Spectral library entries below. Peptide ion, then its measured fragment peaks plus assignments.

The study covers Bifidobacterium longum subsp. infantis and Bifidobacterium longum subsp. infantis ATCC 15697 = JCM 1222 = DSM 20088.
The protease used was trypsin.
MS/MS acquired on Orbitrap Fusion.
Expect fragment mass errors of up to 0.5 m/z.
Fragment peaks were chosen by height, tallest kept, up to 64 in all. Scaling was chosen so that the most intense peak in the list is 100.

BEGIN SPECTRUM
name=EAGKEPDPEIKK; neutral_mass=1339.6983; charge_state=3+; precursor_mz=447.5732
mz | Relative intensity (%) | assignment
:-: | :-: | :-:
147.1 | 1 | 
183.1 | 1 | 
213.1 | 2 | 
292.2 | 2 | 
298.7 | 13 | 
299.2 | 5 | 
307.4 | 3 | 
307.7 | 100 | y5++
308.2 | 33 | 
308.7 | 10 | 
309.2 | 1 | 
342.1 | 1 | 
355.2 | 3 | 
368.3 | 2 | 
380.8 | 1 | 
388.3 | 3 | y3
398.3 | 3 | 
413.8 | 10 | y7++
414.3 | 5 | 
414.8 | 2 | 
416.3 | 1 | 
428.7 | 1 | 
429.1 | 2 | 
430.0 | 1 | 
430.3 | 3 | 
431.1 | 17 | 
432.1 | 6 | 
435.7 | 6 | 
436.2 | 3 | 
436.6 | 2 | 
438.8 | 2 | 
440.7 | 3 | 
441.6 | 59 | p-H2O+++
441.9 | 58 | 
442.3 | 10 | 
468.3 | 2 | 
486.3 | 1 | 
497.3 | 7 | b5-H2O
498.3 | 2 | b5-H2O iso1
502.4 | 2 | 
512.3 | 5 | 
517.4 | 1 | 
560.3 | 6 | 
560.8 | 2 | 
570.8 | 3 | y10++
571.3 | 3 | 
571.8 | 3 | 
582.3 | 2 | 
583.4 | 4 | 
595.7 | 1 | 
596.4 | 1 | 
602.4 | 2 | 
607.9 | 1 | 
614.4 | 7 | y5
614.8 | 2 | 
615.4 | 6 | 
631.4 | 3 | 
709.4 | 49 | b7-H2O
710.4 | 17 | b7-H2O iso1
711.4 | 4 | 
712.4 | 2 | 
727.4 | 3 | b7
728.4 | 2 | b7 iso1
760.5 | 4 | 
END SPECTRUM
ID confidence: secure, 99%

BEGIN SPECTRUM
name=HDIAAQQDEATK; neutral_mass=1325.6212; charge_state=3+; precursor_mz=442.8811
mz | Relative intensity (%) | assignment
:-: | :-: | :-:
200.1 | 11 | 
240.1 | 8 | 
248.2 | 7 | y2
254.6 | 21 | 
255.1 | 10 | 
263.1 | 13 | 
318.7 | 59 | b6++
319.2 | 43 | y3
319.7 | 9 | 
327.3 | 8 | 
346.2 | 18 | y6++
346.7 | 9 | 
366.2 | 12 | b3
367.2 | 8 | 
374.2 | 7 | 
382.8 | 29 | b7++
383.3 | 17 | 
383.7 | 8 | 
401.7 | 18 | 
402.2 | 13 | 
402.7 | 7 | 
409.2 | 8 | a4
410.2 | 27 | y7++
410.7 | 17 | 
411.2 | 8 | 
420.8 | 11 | 
421.3 | 9 | 
421.8 | 10 | 
424.3 | 7 | 
424.8 | 7 | 
425.3 | 7 | 
428.7 | 9 | 
431.1 | 7 | 
431.6 | 20 | 
431.9 | 14 | 
432.2 | 8 | 
433.3 | 17 | 
433.8 | 22 | 
434.3 | 14 | 
436.3 | 8 | 
436.6 | 9 | 
436.9 | 6 | 
437.3 | 29 | b4
508.3 | 99 | b5
509.3 | 42 | b5 iso1
510.3 | 9 | 
513.4 | 6 | 
525.3 | 15 | 
526.3 | 9 | 
540.3 | 8 | b10++
563.3 | 68 | y5
564.3 | 30 | y5 iso1
565.3 | 7 | 
590.8 | 14 | b11++
591.3 | 14 | 
591.8 | 13 | 
636.3 | 20 | b6
637.4 | 11 | 
674.3 | 11 | y6-NH3
691.4 | 100 | y6
692.4 | 57 | y6 iso1
693.4 | 22 | 
802.4 | 15 | y7-NH3
803.4 | 10 | y7-NH3 iso1
END SPECTRUM
ID confidence: secure, 99%

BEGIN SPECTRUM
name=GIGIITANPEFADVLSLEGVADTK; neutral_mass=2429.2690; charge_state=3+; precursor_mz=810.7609
mz | Relative intensity (%) | assignment
:-: | :-: | :-:
248.2 | 10 | y2
363.2 | 41 | y3
434.2 | 29 | y4
454.3 | 11 | b5
533.3 | 13 | y5
590.4 | 100 | y6
591.4 | 30 | y6 iso1
626.4 | 16 | b7
699.9 | 66 | b14++
700.4 | 34 | 
719.4 | 63 | y7
723.4 | 10 | b8-NH3
740.5 | 19 | b8
756.5 | 29 | b15++
756.9 | 28 | 
757.4 | 14 | 
790.9 | 30 | 
791.5 | 27 | 
791.9 | 10 | 
794.9 | 12 | 
798.8 | 17 | 
800.0 | 14 | 
800.4 | 13 | 
832.5 | 23 | y8
833.5 | 15 | y8 iso1
847.6 | 49 | b17-H2O++
848.0 | 60 | 
848.5 | 21 | 
919.5 | 48 | y9
920.5 | 30 | y9 iso1
921.0 | 44 | b18++
921.5 | 30 | 
922.0 | 13 | 
949.5 | 33 | b19++
950.0 | 19 | 
950.5 | 16 | 
981.0 | 11 | 
989.6 | 11 | 
995.1 | 13 | 
999.1 | 91 | b20++
999.6 | 87 | 
1000.1 | 41 | 
1000.5 | 16 | 
1032.6 | 20 | y10
1033.7 | 15 | y10 iso1
1034.6 | 93 | b21++
1035.1 | 78 | 
1035.6 | 60 | 
1036.1 | 11 | 
1036.6 | 21 | 
1037.1 | 26 | 
1037.6 | 13 | 
1058.6 | 14 | 
1113.6 | 12 | b11
1115.1 | 13 | 
1115.6 | 11 | 
1142.7 | 11 | b23++
1143.1 | 17 | 
1143.6 | 16 | 
1215.6 | 10 | 
1299.7 | 24 | b13
1300.7 | 13 | b13 iso1
1398.9 | 11 | b14
1511.8 | 14 | b15
END SPECTRUM
ID confidence: secure, 99%

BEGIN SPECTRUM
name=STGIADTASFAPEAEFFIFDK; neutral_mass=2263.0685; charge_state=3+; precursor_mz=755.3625
mz | Relative intensity (%) | assignment
:-: | :-: | :-:
359.3 | 6 | b4
409.2 | 22 | y3
467.2 | 7 | b10-H2O++
511.7 | 21 | b11++
522.4 | 19 | y4
545.3 | 7 | b6
621.8 | 100 | y10++
622.3 | 80 | 
622.7 | 26 | 
646.4 | 6 | b7
657.3 | 15 | y11++
657.8 | 15 | 
660.3 | 6 | b14++
669.3 | 24 | y5
670.3 | 8 | y5 iso1
717.3 | 10 | b8
724.8 | 14 | b15++
725.4 | 8 | 
732.4 | 7 | 
734.6 | 7 | 
737.7 | 6 | 
739.3 | 6 | 
740.9 | 10 | 
741.5 | 7 | 
746.8 | 6 | 
774.9 | 7 | 
798.5 | 14 | b16++ or y6-H2O
798.9 | 7 | 
804.5 | 8 | b9
816.4 | 26 | y6
817.5 | 11 | y6 iso1
834.5 | 7 | 
860.4 | 10 | y15++
860.9 | 6 | 
872.0 | 16 | b17++
872.4 | 24 | 
909.5 | 6 | 
915.4 | 6 | 
918.5 | 10 | 
919.1 | 7 | 
928.5 | 16 | b18++ or y7-NH3
929.0 | 27 | 
929.5 | 6 | 
933.5 | 11 | b10-H2O
945.0 | 12 | 
945.5 | 27 | y7
946.0 | 6 | 
946.5 | 8 | 
951.5 | 26 | b10
952.5 | 12 | b10 iso1
953.5 | 14 | y17++
954.0 | 10 | 
986.5 | 14 | 
987.4 | 7 | 
1002.5 | 6 | 
1004.5 | 30 | b11-H2O
1005.5 | 8 | b11-H2O iso1
1016.6 | 8 | y8
1022.5 | 51 | b11
1023.5 | 24 | b11 iso1
1038.5 | 7 | y19++
1039.0 | 11 | 
1242.6 | 52 | y10
1243.7 | 32 | y10 iso1
END SPECTRUM
ID confidence: secure, 99%

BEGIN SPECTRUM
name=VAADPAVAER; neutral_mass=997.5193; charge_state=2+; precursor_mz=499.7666
mz | Relative intensity (%) | assignment
:-: | :-: | :-:
143.1 | 2 | a2
171.1 | 22 | b2
172.2 | 2 | 
175.1 | 1 | 
197.1 | 2 | 
242.1 | 8 | b3
258.1 | 3 | 
272.2 | 2 | 
286.1 | 1 | 
304.2 | 4 | y2
321.7 | 9 | y6++
322.1 | 4 | 
329.2 | 1 | 
356.7 | 1 | 
357.2 | 53 | b4
358.2 | 7 | 
375.2 | 14 | y3
376.2 | 2 | y3 iso1
379.3 | 2 | y7++
379.7 | 2 | 
414.7 | 5 | y8++
415.2 | 1 | 
450.3 | 5 | y9++
450.8 | 3 | 
454.3 | 3 | b5
474.3 | 3 | y4
481.3 | 1 | 
482.3 | 1 | 
488.2 | 2 | 
488.6 | 2 | 
490.3 | 2 | 
490.8 | 3 | p-H2O++
491.3 | 3 | 
493.3 | 1 | 
525.3 | 3 | b6
545.3 | 3 | y5
589.1 | 2 | 
589.5 | 2 | 
624.4 | 12 | b7
625.4 | 3 | 
629.4 | 1 | 
642.4 | 100 | y6
643.4 | 34 | y6 iso1
644.4 | 3 | 
695.4 | 3 | b8
696.4 | 1 | b8 iso1
757.5 | 27 | y7
758.0 | 1 | 
758.4 | 10 | 
759.5 | 1 | 
781.4 | 2 | 
824.4 | 3 | b9
828.5 | 94 | y8
829.5 | 41 | y8 iso1
830.4 | 3 | 
899.5 | 8 | y9
900.5 | 4 | y9 iso1
END SPECTRUM
ID confidence: secure, 99%

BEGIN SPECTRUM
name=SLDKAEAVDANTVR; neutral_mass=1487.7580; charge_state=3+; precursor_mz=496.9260
mz | Relative intensity (%) | assignment
:-: | :-: | :-:
173.1 | 15 | a2
201.1 | 14 | b2
271.7 | 5 | 
272.1 | 5 | 
274.2 | 10 | y2
329.2 | 13 | 
329.7 | 12 | 
338.2 | 22 | 
338.7 | 8 | 
358.3 | 9 | b7++ or y3-NH3
375.3 | 18 | y3
387.7 | 12 | y7++
388.2 | 5 | 
393.8 | 19 | 
394.2 | 9 | 
398.8 | 9 | b8-H2O++
407.7 | 67 | b8++
408.3 | 26 | 
423.3 | 5 | y8++
465.3 | 55 | b9++
465.8 | 31 | 
466.3 | 8 | 
471.3 | 15 | y4-H2O
472.3 | 10 | 
485.0 | 16 | 
485.3 | 23 | 
485.6 | 21 | 
488.2 | 5 | 
489.3 | 42 | y4
490.4 | 11 | y4 iso1
542.4 | 9 | y5-H2O
543.4 | 8 | 
557.8 | 7 | b11++
560.4 | 32 | y5
561.3 | 9 | y5 iso1
608.4 | 11 | b12++
608.9 | 6 | 
609.3 | 5 | 
635.8 | 16 | 
636.4 | 20 | 
636.8 | 9 | 
644.3 | 7 | b6
644.9 | 58 | y12++
645.4 | 38 | 
645.9 | 16 | 
657.4 | 18 | y6-H2O
657.9 | 6 | b13++
658.4 | 20 | 
659.3 | 5 | 
675.4 | 100 | y6
676.4 | 34 | y6 iso1
677.4 | 6 | 
715.4 | 63 | b7
716.4 | 28 | b7 iso1
717.4 | 6 | 
729.4 | 9 | 
730.4 | 5 | 
778.4 | 8 | 
779.4 | 6 | 
814.5 | 32 | b8
815.5 | 14 | b8 iso1
901.5 | 6 | 
929.6 | 10 | b9
930.5 | 5 | b9 iso1
END SPECTRUM
ID confidence: secure, 99%